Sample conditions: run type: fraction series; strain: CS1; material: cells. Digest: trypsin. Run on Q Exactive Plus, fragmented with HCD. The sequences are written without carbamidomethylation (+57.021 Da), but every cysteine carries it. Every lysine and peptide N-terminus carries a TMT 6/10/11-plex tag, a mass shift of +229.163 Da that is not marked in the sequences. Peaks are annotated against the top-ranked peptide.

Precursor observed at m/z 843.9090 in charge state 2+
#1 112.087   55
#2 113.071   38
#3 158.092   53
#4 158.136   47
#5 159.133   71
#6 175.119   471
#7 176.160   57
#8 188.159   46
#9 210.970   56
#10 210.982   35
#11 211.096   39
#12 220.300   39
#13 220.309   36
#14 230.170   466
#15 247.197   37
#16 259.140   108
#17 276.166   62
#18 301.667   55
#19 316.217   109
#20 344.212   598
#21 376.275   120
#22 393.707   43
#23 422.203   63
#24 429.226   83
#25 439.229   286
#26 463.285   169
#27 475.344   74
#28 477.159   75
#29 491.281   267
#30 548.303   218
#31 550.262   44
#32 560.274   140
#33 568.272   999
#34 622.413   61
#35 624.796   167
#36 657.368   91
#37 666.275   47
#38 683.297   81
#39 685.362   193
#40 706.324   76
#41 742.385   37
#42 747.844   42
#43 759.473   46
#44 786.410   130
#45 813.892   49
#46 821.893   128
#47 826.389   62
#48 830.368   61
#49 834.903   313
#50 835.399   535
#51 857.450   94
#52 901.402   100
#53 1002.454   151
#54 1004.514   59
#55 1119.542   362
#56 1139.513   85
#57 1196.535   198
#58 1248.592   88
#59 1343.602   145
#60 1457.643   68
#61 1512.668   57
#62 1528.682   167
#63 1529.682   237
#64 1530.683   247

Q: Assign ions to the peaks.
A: 112.087 immonium R-NH3; 158.092 y1-NH3; 175.119 y1; 230.170 cleaved tag; 259.140 y2-NH3; 276.166 y2; 316.217 a1; 344.212 b1; 422.203 y3-NH3; 429.226 b6^2; 439.229 y3; 463.285 a2; 491.281 b2; 548.303 b3; 550.262 y4-H2O; 560.274 b8^2; 568.272 y4; 624.796 b9^2; 657.368 a4; 666.275 y5-NH3; 683.297 y5; 685.362 b4; 706.324 b10^2; 747.844 b11-H2O^2; 786.410 b5; 830.368 y6; 834.903 precursor-H2O^2; 835.399 precursor-NH3^2; 857.450 b6; 901.402 y7; 1002.454 y8; 1004.514 b7; 1119.542 b8; 1139.513 y9; 1196.535 y10; 1248.592 b9; 1343.602 y11

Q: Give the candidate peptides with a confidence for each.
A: NFGHTAFDEYTR - 99%